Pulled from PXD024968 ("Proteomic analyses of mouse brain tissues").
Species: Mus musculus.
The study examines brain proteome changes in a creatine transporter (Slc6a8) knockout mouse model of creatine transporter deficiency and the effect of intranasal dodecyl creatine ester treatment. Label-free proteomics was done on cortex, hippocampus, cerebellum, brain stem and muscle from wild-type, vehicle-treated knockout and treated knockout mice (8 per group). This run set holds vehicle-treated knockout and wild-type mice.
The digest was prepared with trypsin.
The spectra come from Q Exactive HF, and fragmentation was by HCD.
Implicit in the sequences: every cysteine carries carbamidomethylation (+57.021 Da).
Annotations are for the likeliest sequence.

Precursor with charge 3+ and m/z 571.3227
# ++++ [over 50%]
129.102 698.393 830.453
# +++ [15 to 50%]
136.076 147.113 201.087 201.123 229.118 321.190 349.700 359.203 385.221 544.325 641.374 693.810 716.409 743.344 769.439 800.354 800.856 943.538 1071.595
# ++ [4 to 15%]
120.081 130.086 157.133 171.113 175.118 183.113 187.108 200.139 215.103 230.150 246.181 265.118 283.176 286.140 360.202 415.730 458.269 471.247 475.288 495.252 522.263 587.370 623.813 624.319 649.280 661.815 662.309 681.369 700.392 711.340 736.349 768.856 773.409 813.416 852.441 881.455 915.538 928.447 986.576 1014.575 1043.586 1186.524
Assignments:
y1+ +R 175.118
y3+ +PS 359.203
y5+ +GK 544.325
y6+ +P 641.374
y6++ 321.190
y7+ +G 698.393
y7++ 349.700
y8+ +A 769.439
y8++ 385.221
b5+ 587.370
b6+ +E 716.409
b7+ +N 830.453
b7++ 415.730
b8+ +L 943.538
b9+ +A 1014.575
b10+ +G 1071.595
y7-NH3+ 681.369
a8+ 915.538
a9+ 986.576
AE internal 201.087
PGK internal 283.176
imm(F) 120.081
What it could be:
- FRVLAENLAGPGKPSR [firm]
Mods: none; Chemical formula: C76H126N24O21; Mass error: -3.9 ppm; Share of listed intensity explained: 53%; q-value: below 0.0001; Protein's organism: Mus musculus; Precursor neutral mass: 1710.946 Da
Probably co-isolated: IDVAEEEKYDM[Oxidation]EVK (3+), giving y1+ 147.113, b2+ 229.118, y2+ 246.181, y4+ 522.263, y6+ 800.354, y7+ 928.447, y9+ 1186.524